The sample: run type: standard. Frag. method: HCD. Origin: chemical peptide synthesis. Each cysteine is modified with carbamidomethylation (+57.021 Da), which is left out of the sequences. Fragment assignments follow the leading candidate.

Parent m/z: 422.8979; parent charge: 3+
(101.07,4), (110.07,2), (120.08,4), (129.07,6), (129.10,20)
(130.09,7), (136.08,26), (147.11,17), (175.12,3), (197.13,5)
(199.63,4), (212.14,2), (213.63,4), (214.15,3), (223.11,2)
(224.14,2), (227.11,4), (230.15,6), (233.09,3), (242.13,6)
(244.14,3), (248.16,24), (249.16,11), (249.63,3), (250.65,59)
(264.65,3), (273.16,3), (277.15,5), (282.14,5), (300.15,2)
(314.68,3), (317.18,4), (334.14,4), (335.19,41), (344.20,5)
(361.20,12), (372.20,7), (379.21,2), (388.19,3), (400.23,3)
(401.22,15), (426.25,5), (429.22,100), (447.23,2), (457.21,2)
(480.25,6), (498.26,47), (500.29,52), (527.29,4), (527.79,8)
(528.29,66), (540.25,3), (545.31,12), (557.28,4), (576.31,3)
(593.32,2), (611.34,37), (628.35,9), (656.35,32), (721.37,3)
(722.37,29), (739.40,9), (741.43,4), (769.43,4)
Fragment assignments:
- y_1+ +K, 147.11
- y_2+ +T, 248.16
- y_3+ +S, 335.19
- y_4+ +Y, 498.26
- y_4++, 249.63
- y_5+ +L, 611.34
- y_6+ +Q, 739.40
- b_2+ +SR, 244.14
- b_4+ +GA, 372.20
- b_5+ +G, 429.22
- b_6+ +V, 528.29
- b_6++, 264.65
- b_7+ +Q, 656.35
- b_8+ +L, 769.43
- y_1-H2O+, 129.10
- y_1-NH3+, 130.09
- y_2-H2O+, 230.15
- y_3-H2O+, 317.18
- y_4-H2O+, 480.25
- y_6-NH3+, 722.37
- y_6-H2O++, 361.20
- b_2-NH3+, 227.11
- a_4+, 344.20
- a_5+, 401.22
- a_6+, 500.29
- a_7+, 628.35
- a_8+, 741.43
- int(GA), 129.07
- int(LY-CO), 249.16
- int(LY), 277.15
- imm Q, 101.07
- imm Y, 136.08
Shortlist:
1. SRGAGVQLYSTK (prob. 99%)
Formula: C54H91N17O18
Calculated monoisotopic mass: 1265.6728 Da
Backbone bonds with an ion: 9 of 11
Neutral mass: 1265.672 Da